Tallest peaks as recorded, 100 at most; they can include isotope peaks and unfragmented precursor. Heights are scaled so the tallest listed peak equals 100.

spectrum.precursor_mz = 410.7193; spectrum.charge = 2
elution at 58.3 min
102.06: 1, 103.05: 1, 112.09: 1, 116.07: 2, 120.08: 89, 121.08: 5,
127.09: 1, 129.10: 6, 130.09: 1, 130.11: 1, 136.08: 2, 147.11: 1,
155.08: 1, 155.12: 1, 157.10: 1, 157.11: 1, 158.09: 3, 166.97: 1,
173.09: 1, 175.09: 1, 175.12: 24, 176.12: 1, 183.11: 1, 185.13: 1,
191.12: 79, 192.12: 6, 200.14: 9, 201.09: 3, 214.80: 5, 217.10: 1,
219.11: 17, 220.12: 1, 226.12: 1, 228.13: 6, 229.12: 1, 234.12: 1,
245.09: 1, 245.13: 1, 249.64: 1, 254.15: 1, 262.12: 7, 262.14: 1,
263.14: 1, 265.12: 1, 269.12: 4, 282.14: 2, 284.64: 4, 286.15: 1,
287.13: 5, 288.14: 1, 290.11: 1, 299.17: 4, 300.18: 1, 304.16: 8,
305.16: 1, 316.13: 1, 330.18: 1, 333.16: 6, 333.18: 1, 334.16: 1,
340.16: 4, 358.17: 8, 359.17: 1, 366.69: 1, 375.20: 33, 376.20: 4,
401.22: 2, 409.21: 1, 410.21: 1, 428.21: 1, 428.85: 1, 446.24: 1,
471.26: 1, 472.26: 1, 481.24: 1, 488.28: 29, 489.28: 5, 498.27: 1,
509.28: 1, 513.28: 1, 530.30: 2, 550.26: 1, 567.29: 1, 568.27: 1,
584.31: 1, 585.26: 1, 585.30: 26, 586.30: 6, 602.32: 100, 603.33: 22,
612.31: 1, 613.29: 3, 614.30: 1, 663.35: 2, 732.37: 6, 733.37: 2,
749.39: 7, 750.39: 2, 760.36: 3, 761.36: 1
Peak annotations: y1 at 175.12; y2 at 304.16; y3 at 375.20; y4 at 488.28; y5 at 602.32; y6 at 749.39; b2 at 219.11; b3 at 333.16; b4 at 446.24; y1-H2O at 157.11; y1-NH3 at 158.09; y2-H2O at 286.15; y2-NH3 at 287.13; y3-NH3 at 358.17; y4-NH3 at 471.26; y5-H2O at 584.31; y5-NH3 at 585.30; y6-NH3 at 732.37; y6-NH3^2 at 366.69; b3-NH3 at 316.13; a2 at 191.12; int AE-CO at 173.09; int LA at 185.13; int NL-CO at 200.14; int AE at 201.09; int NL at 228.13; int FN-CO at 234.12; int FN at 262.12; int NLA at 299.17; int NLAE at 428.21; immonium E at 102.06; immonium R-NH3 at 112.09; immonium F at 120.08; immonium F iso1 at 121.08; y1 iso1 at 176.12; a2 iso1 at 192.12; b2 iso1 at 220.12; y2-NH3 iso1 at 288.14; int NLA iso1 at 300.18; y2 iso1 at 305.16; b3 iso1 at 334.16; y3-NH3 iso1 at 359.17; y3 iso1 at 376.20; y4-NH3 iso1 at 472.26; y4 iso1 at 489.28; y5-NH3 iso1 at 586.30; y5 iso1 at 603.33; y6-NH3 iso1 at 733.37; y6 iso1 at 750.39
Best hit: AFNLAER
P(correct): 99%
Lower-ranked matches: none found
Calculated monoisotopic mass: 819.4239 Da
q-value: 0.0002
Measured neutral mass: 819.424 Da
Stretches of unproven order: none

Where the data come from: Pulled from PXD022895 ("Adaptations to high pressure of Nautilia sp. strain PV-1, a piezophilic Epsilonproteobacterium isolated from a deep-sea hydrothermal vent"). The sample material stems from Nautilia sp. PV-1. Sample details: strain: PV-1; material: cells; genome: NZ_CP026530. The proteins were cleaved with trypsin. Run on Q Exactive HF.